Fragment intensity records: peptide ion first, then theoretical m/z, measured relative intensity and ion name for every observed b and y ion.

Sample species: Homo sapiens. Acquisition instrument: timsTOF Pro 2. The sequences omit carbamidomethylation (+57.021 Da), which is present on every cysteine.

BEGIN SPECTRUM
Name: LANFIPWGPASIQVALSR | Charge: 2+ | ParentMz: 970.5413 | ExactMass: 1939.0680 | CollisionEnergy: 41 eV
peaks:
299.171  63 "b(3)"
375.235  57 "y(3)"
446.240  100 "b(4)"
446.272  28 "y(4)"
559.324  45 "b(5)"
656.377  68 "b(6)"
673.399  87 "y(6)"
786.483  38 "y(7)"
842.456  32 "b(7)"
873.515  58 "y(8)"
899.477  50 "b(8)"
1041.605  13 "y(10)"
1098.627  37 "y(11)"
1284.706  38 "y(12)"
1381.759  27 "y(13)"
END SPECTRUM

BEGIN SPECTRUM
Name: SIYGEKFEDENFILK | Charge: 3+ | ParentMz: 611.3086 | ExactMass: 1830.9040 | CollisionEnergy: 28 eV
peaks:
201.123  13 "b(2)"
260.197  8 "y(2)"
599.767  18 "b(10)++"
634.392  10 "y(5)"
641.838  22 "y(10)++"
706.359  20 "y(11)++"
734.870  34 "y(12)++"
763.435  10 "y(6)"
816.401  100 "y(13)++"
872.943  14 "y(14)++"
878.462  14 "y(7)"
1007.504  13 "y(8)"
1154.573  8 "y(9)"
1282.668  18 "y(10)"
END SPECTRUM

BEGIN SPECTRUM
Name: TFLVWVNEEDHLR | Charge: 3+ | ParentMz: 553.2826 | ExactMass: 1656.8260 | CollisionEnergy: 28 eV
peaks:
249.123  21 "b(2)"
362.207  7 "b(3)"
425.262  43 "y(3)"
461.276  41 "b(4)"
506.246  76 "y(8)++"
540.289  100 "y(4)"
599.286  63 "y(9)++"
648.820  68 "y(10)++"
669.331  38 "y(5)"
705.362  70 "y(11)++"
742.364  37 "b(12)++"
798.374  35 "y(6)"
912.417  58 "y(7)"
1011.485  32 "y(8)"
1197.565  28 "y(9)"
1296.633  17 "y(10)"
END SPECTRUM

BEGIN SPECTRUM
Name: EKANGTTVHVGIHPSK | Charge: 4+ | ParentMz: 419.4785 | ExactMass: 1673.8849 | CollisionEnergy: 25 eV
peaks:
258.145  34 "b(2)"
331.198  74 "y(3)"
437.748  97 "y(8)++"
443.225  5 "b(4)"
468.257  43 "y(4)"
487.283  52 "y(9)++"
581.341  100 "y(5)"
638.362  60 "y(6)"
709.381  36 "y(14)++"
737.430  31 "y(7)"
874.489  14 "y(8)"
1074.605  51 "y(10)"
END SPECTRUM

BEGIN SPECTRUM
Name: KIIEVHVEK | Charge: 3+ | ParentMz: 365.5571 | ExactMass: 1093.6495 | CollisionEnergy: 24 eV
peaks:
375.224  100 "y(3)"
512.283  91 "y(4)"
583.381  89 "b(5)"
611.351  82 "y(5)"
740.394  67 "y(6)"
853.478  53 "y(7)"
END SPECTRUM

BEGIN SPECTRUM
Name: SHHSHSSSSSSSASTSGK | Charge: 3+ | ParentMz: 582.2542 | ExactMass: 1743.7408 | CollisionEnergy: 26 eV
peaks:
225.098  61 "b(2)"
424.176  65 "b(8)++"
511.208  100 "b(10)++"
554.724  45 "b(11)++"
586.248  59 "b(5)"
637.315  38 "y(7)"
724.347  46 "y(8)"
760.832  88 "y(16)++"
811.379  45 "y(9)"
1159.507  42 "y(13)"
END SPECTRUM

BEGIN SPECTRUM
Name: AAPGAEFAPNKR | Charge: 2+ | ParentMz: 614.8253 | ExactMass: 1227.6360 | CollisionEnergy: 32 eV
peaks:
497.235  27 "b(6)"
514.310  37 "y(4)"
585.347  34 "y(5)"
644.304  26 "b(7)"
715.341  36 "b(8)"
732.415  44 "y(6)"
861.458  25 "y(7)"
932.495  13 "y(8)"
989.516  100 "y(9)"
1086.569  40 "y(10)"
1157.606  27 "y(11)"
END SPECTRUM

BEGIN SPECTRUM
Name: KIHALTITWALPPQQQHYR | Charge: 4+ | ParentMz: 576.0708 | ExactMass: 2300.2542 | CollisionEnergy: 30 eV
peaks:
338.182  62 "y(2)"
478.738  100 "y(7)++"
527.265  86 "y(8)++"
532.816  73 "b(9)++"
568.335  76 "b(10)++"
603.300  38 "y(4)"
664.414  55 "b(6)"
777.498  66 "b(7)"
819.431  70 "y(13)++"
859.417  30 "y(6)"
878.546  72 "b(8)"
956.470  38 "y(7)"
1053.522  55 "y(8)"
END SPECTRUM